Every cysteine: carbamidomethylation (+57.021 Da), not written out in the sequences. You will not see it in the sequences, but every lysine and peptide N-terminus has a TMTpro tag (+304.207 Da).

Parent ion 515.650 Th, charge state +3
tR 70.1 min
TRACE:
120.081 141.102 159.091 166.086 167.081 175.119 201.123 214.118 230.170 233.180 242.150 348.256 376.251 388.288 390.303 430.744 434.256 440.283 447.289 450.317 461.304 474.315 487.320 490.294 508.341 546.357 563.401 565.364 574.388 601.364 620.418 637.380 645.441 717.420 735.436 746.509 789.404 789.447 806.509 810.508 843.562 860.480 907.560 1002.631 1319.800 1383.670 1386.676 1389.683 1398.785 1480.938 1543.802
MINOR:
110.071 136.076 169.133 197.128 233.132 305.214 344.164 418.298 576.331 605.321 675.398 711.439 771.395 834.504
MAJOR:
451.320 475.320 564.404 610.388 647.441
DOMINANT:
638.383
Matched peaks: 136.076 imm(Y) | 169.133 internal PV-CO | 197.128 internal PV | 305.214 whole tag | 344.164 internal PVM(ox) | 390.303 a(1) | 418.298 b(1) | 451.320 y(1) | 475.320 b(2) | 564.404 y(2) | 610.388 a(3) | 638.383 b(3) | 647.441 y(3)-CH4SO | 711.439 y(3) | 717.420 b(4)-H2O | 735.436 b(4) | 746.509 y(4)-CH4SO | 806.509 a(5) | 810.508 y(4) | 834.504 b(5) | 843.562 y(5)-CH4SO | 907.560 y(5)
Match: IGYPVM(ox)IK
Estimated confidence: 0.99
Mods: oxidation on M6
Molecular formula: C60[13C]14H123N11[15N]4O17S
Monoisotopic mass: 1543.9293 Da
Intensity explained: 74%
Bonds covered: 7 of 7
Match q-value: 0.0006
Measured neutral mass: 1543.928 Da

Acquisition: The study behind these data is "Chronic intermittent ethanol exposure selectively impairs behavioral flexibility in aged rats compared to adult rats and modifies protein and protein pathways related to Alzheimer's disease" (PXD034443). The biological source of the sample is Rattus norvegicus. Conditions of this sample: material: hippocampus; time: young adult (8 weeks old at start); tmt mix: ethanol gavage and water gavage rats; fraction: 18. The proteins were cleaved with trypsin. Source instrument: Q Exactive HF.